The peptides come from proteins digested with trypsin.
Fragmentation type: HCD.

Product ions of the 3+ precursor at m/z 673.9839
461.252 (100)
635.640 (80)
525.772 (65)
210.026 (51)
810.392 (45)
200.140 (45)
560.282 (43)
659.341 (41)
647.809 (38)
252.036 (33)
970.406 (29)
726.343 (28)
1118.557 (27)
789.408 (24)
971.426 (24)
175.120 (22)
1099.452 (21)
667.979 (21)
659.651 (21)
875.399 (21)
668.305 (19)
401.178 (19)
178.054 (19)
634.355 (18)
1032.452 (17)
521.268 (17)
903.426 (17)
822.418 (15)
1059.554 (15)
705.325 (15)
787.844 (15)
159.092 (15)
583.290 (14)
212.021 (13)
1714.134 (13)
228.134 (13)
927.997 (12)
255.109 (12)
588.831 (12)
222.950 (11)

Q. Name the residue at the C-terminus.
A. Residue: arginine (R).

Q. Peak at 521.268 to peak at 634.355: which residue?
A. The residue matching the gap of 113.087 is leucine or isoleucine (L/I), residue mass 113.084.

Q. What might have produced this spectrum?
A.
1. DREPIDEDEMRITSTGR 99%

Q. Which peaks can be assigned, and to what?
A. 175.120 y1; 255.109 b2-NH3; 401.178 b3; 461.252 y8++; 521.268 y5; 525.772 y9++; 583.290 y10++; 634.355 y6; 635.640 y16+++; 647.809 y11++; 667.979 parent-H2O+++; 668.305 parent-NH3+++; 705.325 y12++; 726.343 b6; 810.392 y14++; 970.406 b8; 1099.452 b9